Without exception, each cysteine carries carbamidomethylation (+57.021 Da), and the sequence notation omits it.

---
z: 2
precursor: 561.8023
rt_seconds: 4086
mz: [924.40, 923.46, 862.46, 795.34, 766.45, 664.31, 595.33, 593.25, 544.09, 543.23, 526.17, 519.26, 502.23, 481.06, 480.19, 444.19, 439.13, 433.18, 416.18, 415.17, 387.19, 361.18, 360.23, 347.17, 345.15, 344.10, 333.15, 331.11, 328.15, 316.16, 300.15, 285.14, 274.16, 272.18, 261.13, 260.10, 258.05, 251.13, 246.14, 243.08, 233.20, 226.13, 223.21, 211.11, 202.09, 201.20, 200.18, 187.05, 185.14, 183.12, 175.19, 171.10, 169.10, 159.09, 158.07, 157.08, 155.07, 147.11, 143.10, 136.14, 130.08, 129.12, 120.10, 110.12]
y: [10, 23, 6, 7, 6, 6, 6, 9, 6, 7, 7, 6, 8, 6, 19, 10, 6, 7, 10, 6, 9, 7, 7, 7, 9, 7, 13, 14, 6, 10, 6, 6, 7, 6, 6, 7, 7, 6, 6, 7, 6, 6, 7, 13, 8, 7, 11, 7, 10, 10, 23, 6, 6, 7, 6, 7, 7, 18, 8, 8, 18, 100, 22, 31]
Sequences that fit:
1. AKGAMALFGEK | very strong, 98%
Intensity explained: 43% | Bond coverage: 7 of 10 | Source protein: Alanine--tRNA ligase (alaS, Q8X3W8) | Location: 638-648 | Protein's organism: Escherichia coli | Precursor neutral mass: 1121.590 Da
Interpreted peaks: 129.12: y1-H2O | 923.46: y9 | 120.10: immonium F | 480.19: y4 | 147.11: y1 | 333.15: y3 | 200.18: b2 | 924.40: y9 iso1 | 183.12: b2-NH3 | 316.16: y3-NH3 | 593.25: y5 | 502.23: a6 | 258.05: y2-H2O | 795.34: y7 | 481.06: y4 iso1 | 664.31: y6 | 328.15: b4 | 300.15: a4

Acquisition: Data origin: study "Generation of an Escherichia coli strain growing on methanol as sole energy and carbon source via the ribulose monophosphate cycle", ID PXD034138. Taxon: Escherichia coli. Conditions of this sample: material: cells. The protease here was trypsin. The mass spectrometer was Orbitrap Fusion Lumos. Fragment tolerance: 0.5 m/z.